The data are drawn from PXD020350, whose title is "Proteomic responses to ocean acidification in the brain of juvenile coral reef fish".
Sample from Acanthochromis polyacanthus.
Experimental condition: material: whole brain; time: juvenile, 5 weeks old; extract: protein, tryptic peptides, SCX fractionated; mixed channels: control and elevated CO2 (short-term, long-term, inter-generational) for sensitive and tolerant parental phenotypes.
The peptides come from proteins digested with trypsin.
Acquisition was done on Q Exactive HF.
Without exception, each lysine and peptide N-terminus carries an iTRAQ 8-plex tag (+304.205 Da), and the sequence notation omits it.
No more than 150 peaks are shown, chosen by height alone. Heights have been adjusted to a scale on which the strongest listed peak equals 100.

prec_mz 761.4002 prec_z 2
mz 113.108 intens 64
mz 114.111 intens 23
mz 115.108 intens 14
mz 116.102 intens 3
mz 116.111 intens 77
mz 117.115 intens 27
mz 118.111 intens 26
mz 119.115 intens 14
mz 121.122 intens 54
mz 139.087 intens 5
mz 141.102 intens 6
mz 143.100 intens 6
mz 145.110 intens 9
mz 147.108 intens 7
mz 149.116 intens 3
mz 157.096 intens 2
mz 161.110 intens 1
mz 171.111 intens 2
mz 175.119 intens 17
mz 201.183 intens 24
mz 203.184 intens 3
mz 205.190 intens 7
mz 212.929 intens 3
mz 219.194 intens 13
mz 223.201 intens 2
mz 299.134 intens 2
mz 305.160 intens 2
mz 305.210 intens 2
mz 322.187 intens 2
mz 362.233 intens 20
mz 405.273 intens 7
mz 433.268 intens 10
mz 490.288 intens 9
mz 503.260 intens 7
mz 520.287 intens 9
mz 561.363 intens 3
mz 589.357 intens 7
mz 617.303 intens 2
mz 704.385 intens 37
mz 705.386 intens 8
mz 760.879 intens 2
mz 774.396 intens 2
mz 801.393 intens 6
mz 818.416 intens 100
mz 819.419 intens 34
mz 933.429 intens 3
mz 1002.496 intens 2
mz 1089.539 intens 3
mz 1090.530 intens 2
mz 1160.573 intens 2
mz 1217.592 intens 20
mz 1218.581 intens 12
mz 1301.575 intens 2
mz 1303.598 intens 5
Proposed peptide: GAGVDPSNPTFR
Confidence in the match: very high
Not ruled out: none close
Mods: only the fixed ones
Error: -2.1 ppm
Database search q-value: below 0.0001
Organism: Acanthochromis polyacanthus
Observed mass: 1520.786 Da
Stretches of unproven order: P6-N8, P9-T10
Fragment annotation: 175.119 is y1, 322.187 is y2, 520.287 is y4, 818.416 is y7, 933.429 is y8, 1089.539 is y10, 1160.573 is y11, 362.233 is b1, 433.268 is b2, 490.288 is b3, 589.357 is b4, 704.385 is b5, 1002.496 is b8, 305.160 is y2-NH3, 503.260 is y4-NH3, 617.303 is y5-NH3, 801.393 is y7-NH3, 405.273 is a2, 561.363 is a4, 157.096 is int. GV, 299.134 is int. PSN, 305.210 is cleaved tag, 113.108 is tag reporter, 114.111 is tag reporter, 115.108 is tag reporter, 116.102 is tag reporter, 116.111 is tag reporter, 117.115 is tag reporter, 118.111 is tag reporter, 119.115 is tag reporter, 121.122 is tag reporter, 705.386 is b5 isotope, 819.419 is y7 isotope